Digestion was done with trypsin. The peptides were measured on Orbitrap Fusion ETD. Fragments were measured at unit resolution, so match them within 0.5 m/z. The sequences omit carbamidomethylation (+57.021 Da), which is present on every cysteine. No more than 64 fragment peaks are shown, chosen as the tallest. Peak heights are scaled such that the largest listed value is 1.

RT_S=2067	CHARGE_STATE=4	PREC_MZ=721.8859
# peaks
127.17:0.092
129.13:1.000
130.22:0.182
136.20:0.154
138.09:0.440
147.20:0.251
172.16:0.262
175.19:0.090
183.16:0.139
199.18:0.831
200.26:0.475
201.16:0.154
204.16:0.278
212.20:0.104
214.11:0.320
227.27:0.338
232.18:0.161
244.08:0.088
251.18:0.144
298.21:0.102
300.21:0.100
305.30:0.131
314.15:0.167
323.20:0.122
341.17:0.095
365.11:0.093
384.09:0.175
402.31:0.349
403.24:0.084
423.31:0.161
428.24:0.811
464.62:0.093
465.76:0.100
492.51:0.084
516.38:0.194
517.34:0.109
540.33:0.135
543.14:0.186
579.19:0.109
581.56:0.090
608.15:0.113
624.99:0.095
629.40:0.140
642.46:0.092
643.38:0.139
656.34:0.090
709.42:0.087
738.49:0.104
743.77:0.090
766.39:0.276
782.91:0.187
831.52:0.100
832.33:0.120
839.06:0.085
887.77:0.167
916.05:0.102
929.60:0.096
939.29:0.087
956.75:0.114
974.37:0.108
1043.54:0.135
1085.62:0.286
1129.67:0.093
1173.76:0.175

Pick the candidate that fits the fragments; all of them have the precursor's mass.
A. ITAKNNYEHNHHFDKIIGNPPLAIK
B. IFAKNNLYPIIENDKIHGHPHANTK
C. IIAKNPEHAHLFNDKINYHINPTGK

Candidate C: IIAKNPEHAHLFNDKINYHINPTGK. Number of matched b and y ions: 4 for A, 5 for B and 20 for C.

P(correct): 99%
Assignments: 147.20 y1, 204.16 y2, 305.30 y3, 402.31 y4, 516.38 y5, 629.40 y6, 766.39 y7, 929.60 y8, 1043.54 y9, 887.77 y15^2, 227.27 b2, 298.21 b3, 214.11 b4^2, 540.33 b5, 743.77 b13^2, 129.13 y1-H2O, 199.18 a2, 738.49 a7, 136.20 imm. Y, 403.24 y4 M+1